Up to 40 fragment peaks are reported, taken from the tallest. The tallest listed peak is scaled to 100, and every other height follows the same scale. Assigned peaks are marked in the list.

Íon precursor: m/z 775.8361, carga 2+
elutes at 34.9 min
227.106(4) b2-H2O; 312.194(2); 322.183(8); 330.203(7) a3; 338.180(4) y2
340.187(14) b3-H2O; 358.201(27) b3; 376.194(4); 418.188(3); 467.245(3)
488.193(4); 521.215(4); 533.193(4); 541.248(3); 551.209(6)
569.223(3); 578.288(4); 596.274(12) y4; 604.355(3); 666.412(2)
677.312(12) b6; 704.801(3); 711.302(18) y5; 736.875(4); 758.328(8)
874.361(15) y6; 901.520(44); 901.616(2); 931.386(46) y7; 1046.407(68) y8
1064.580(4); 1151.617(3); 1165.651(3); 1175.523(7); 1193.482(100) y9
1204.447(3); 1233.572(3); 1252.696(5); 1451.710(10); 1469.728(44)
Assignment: (+42.01)-TTIFDGYDEEYR
Certainty: 99%
Other contenders: none
Modified residues: acetylation on the N-terminus; Chemical formula: C69H95N15O26; Monoisotopic mass: 1549.6573 Da; Precursor mass error: +0.2 ppm; Share of listed intensity explained: 62%; Cleavages seen: 7 of 11; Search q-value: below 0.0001; Observed mass: 1549.658 Da; Order taken from the database: T1-I3, Y11-R12

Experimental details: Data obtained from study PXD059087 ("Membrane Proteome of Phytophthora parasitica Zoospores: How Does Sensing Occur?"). Material from Phytophthora nicotianae was analysed. Conditions of this sample: material: zoospore flagella membrane fraction; time: zoospore stage; medium: V8 liquid medium, then 2% water agar for 7 days, zoospores released in water; extract: membrane-enriched (Mem-PER), SDS-PAGE gel band in-gel tryptic digest. Digestion protease: trypsin. Instrument used: timsTOF Pro.